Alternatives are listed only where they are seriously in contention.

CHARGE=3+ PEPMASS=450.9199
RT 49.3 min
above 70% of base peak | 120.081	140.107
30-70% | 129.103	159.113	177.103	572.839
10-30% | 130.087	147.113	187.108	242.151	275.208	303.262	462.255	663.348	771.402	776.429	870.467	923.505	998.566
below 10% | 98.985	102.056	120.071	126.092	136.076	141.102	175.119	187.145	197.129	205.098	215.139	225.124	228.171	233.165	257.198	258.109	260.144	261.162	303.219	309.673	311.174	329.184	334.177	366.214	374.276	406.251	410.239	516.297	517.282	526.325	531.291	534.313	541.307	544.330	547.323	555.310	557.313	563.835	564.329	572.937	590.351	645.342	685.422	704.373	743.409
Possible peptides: {"GK(+56.03)SVFLEQMKK": "90%"}
Mods: propionylation on K2
Precursor mass error: +0.1 ppm
Intensity explained: 47%
Bonds covered: 9 of 10
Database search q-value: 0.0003
Protein: eIF5-mimic protein 2 (BZW1, Q7L1Q6)
Organism: Homo sapiens
Explained peaks: 102.056 -> imm. E, 120.081 -> imm. F, 129.103 -> y(1)-H2O, 130.087 -> y(1)-NH3, 147.113 -> y(1), 225.124 -> b(2)-NH3, 242.151 -> b(2), 257.198 -> y(2)-H2O, 275.208 -> y(2), 311.174 -> b(3)-H2O, 329.184 -> b(3), 334.177 -> internal SVF, 406.251 -> y(3), 410.239 -> b(4)-H2O, 462.255 -> y(7)^2+, 516.297 -> y(4)-H2O, 517.282 -> y(4)-NH3, 534.313 -> y(4), 555.310 -> y(9)^2+, 557.313 -> b(5)-H2O, 645.342 -> y(5)-H2O, 663.348 -> y(5), 776.429 -> y(6), 923.505 -> y(7)

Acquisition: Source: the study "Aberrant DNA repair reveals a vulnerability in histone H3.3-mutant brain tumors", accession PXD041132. Sample from Homo sapiens. The study asks how pediatric glioma histone H3.3 mutations (K27M, G34R, G34V) affect histone modifications alongside aberrant DNA repair. U2OS cells expressing SNAP-tagged wild-type or mutant H3.3 were extracted, and histone bands were profiled for post-translational modifications by label-free LC-MS/MS, with solvent blanks included. Recorded for this sample: strain: U2OS; material: cells (histone gel bands from total extract). The enzyme used for digestion was trypsin. Precursors were fragmented using HCD; instrument: Q Exactive HF.